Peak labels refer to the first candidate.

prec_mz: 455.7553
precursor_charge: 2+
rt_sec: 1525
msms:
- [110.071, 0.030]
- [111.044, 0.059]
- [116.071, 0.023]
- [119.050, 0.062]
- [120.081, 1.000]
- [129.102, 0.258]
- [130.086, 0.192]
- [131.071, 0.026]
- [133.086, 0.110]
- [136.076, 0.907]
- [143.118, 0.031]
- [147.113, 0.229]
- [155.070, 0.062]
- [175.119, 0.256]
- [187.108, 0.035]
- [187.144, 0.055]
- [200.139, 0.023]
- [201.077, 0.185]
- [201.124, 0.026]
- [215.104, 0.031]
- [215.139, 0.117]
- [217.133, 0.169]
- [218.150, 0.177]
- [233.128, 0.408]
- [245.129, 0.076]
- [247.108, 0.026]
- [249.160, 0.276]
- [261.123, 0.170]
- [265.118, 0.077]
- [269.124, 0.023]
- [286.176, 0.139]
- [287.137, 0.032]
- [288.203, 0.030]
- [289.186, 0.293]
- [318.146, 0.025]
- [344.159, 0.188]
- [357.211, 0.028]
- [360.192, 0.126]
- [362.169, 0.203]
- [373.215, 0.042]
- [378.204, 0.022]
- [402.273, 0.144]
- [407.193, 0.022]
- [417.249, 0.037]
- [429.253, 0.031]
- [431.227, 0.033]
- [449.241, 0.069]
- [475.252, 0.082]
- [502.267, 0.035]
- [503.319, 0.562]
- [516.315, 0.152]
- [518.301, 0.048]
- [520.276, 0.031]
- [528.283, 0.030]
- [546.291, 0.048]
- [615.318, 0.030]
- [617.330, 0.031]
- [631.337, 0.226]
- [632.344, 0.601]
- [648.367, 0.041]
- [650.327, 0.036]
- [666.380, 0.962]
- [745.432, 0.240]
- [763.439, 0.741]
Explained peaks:
imm F: 120.081
y1-H2O: 129.102
y1-NH3: 130.086
imm Y: 136.076
y1: 147.113
internal-TI-CO: 187.144
y2-H2O: 200.139
y2-NH3: 201.124
internal-TI: 215.139
a2: 217.133
y2: 218.150
internal-PY-CO: 233.128
b2: 245.129
internal-YT-H2O: 247.108
internal-PY: 261.123
internal-YT: 265.118
internal-TIA: 286.176
y3: 289.186
internal-PYT-H2O: 344.159
internal-TIAA: 357.211
internal-YTI-H2O: 360.192
internal-PYT: 362.169
y7-H2O++: 373.215
internal-YTI: 378.204
y4: 402.273
internal-YTIA: 449.241
internal-PYTI: 475.252
y5: 503.319
internal-PYTIA: 546.291
internal-PYTIAA: 617.330
y6-H2O: 648.367
y6: 666.380
y7-H2O: 745.432
y7: 763.439
Candidate: FPYTIAAK - 0.99
Elemental formula: C45H67N9O11
Calculated mass: 909.4960 Da
Error: +0.0 ppm
Explained intensity: 75%
Bonds covered: 7 of 7
Protein match: Uncharacterized protein LOC726118 (726118, A0A7M7FYW9)
Order taken from the database: none

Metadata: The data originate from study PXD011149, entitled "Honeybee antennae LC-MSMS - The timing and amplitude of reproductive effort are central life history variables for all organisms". Sample species: Apis mellifera. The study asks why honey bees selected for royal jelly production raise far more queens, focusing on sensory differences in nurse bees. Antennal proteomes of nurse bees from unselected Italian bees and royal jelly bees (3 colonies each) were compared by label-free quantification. Protein digestion was performed with trypsin. Instrument: Q Exactive.